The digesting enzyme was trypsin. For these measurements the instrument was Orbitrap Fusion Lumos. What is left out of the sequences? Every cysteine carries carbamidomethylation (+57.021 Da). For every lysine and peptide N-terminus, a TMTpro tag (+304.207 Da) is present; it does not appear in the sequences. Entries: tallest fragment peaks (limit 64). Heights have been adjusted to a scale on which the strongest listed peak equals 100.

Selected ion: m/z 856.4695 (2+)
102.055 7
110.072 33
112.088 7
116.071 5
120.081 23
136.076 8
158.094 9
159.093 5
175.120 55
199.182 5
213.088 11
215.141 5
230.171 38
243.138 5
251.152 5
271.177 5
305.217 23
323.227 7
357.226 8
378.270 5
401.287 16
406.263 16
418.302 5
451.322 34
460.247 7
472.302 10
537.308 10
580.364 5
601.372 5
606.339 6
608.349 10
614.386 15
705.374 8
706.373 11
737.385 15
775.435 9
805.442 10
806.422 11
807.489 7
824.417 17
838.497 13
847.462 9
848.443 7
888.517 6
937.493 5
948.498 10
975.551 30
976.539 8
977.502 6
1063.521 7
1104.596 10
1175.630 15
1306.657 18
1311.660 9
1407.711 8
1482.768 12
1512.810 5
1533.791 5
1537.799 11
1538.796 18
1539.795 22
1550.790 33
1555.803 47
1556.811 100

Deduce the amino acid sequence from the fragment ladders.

Precursor m/z 856.4695 at 2+ works out to 1710.924 Da neutral mass.

y series, read from the C-terminus, beginning at water plus a proton (19.018):
y1 175.120: +156.102 = R
y3 401.287: +226.167 = a mass that would fit L/I + L/I
y5 601.372: +200.085 = perhaps A + E (order unknown)
y7 775.435: +174.063 = a mass that would fit S + S
y8 888.517: +113.082 = L/I
y9 975.551: +87.034 = S
y10 1104.596: +129.045 = E
y11 1175.630: +71.034 = A
y12 1306.657: +131.027 = M
The gap from the last y ion to the whole peptide (MH+) is 405.27, which corresponds to T with the terminal +304.21

Beginning at a proton (1.007), read the b ions from the N-terminus:
b1 406.263: +405.256 = T with the terminal +304.21
b2 537.308: +131.045 = M
b3 608.349: +71.041 = A
b4 737.385: +129.036 = E
b5 824.417: +87.032 = S
b6 937.493: +113.076 = L/I
b 1537.799: +600.306 = residues not identified by this step
Mass difference, last b ion to MH+ minus H2O: 156.12 = R

Reading, N- to C-terminus: TMAESL(174.063 Da)(200.085 Da)(226.167 Da)R (unresolved stretches are given as masses). Each L may be isoleucine.

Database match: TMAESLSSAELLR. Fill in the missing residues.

- SS: calculated 174.064, observed 174.063
- AE: calculated 200.080, observed 200.085
- LL: calculated 226.168, observed 226.167
Calculated mass 1710.915 Da; observed 1710.924 Da.

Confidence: confident, 99%
Peak identities: y(1) (175.120), y(3) (401.287), y(5) (601.372), y(7) (775.435), y(8) (888.517), y(9) (975.551), y(10) (1104.596), y(11) (1175.630), y(12) (1306.657), b(1) (406.263), b(2) (537.308), b(3) (608.349), b(4) (737.385), b(5) (824.417), b(6) (937.493), b(10) (1311.660), b(12) (1537.799), y(1)-17 (158.094), y(2)-17 (271.177), a(1) (378.270), precursor-18^2 (847.462), E immonium (102.055), R-17 immonium (112.088), cleaved tag (305.217), b(12) iso1 (1538.796), b(12) iso2 (1539.795)